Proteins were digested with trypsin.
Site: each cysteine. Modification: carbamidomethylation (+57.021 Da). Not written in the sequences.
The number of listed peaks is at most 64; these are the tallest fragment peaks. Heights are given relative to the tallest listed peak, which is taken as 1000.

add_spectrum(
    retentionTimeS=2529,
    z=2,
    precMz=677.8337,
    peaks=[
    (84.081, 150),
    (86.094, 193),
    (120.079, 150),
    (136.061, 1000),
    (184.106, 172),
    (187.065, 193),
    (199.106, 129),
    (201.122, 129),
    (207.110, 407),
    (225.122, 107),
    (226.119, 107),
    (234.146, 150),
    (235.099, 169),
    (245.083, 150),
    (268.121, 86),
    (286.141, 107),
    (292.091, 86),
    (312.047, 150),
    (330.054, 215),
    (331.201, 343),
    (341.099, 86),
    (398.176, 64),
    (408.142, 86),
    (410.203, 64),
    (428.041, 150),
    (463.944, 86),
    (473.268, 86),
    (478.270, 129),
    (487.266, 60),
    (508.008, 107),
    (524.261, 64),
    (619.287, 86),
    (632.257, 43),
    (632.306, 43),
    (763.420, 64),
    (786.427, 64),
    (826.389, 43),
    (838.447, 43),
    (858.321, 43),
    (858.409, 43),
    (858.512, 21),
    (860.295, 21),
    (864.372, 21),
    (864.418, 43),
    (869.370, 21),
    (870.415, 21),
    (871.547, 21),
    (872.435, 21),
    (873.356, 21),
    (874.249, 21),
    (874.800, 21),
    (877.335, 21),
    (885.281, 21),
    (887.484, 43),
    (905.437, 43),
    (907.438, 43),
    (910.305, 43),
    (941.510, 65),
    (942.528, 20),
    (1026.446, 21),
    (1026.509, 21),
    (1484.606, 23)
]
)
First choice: AYEDIGEVFPSK [probable, 90%]
Calculated monoisotopic mass: 1353.6452 Da | Error: +5.6 ppm | Matched intensity: 29% | Backbone bonds with an ion: 4 of 11 | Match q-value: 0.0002 | Residues the ladder does not order: A1-I5, G6-V8, S11-K12
Assigned peaks:
m/z 234.146: y2
m/z 331.201: y3
m/z 478.270: y4
m/z 763.420: y7
m/z 487.266: y9-H2O²⁺
m/z 207.110: a2
m/z 286.141: internal DIG
m/z 408.142: internal YED
m/z 84.081: imm K-NH3
m/z 86.094: imm L/I
m/z 120.079: imm F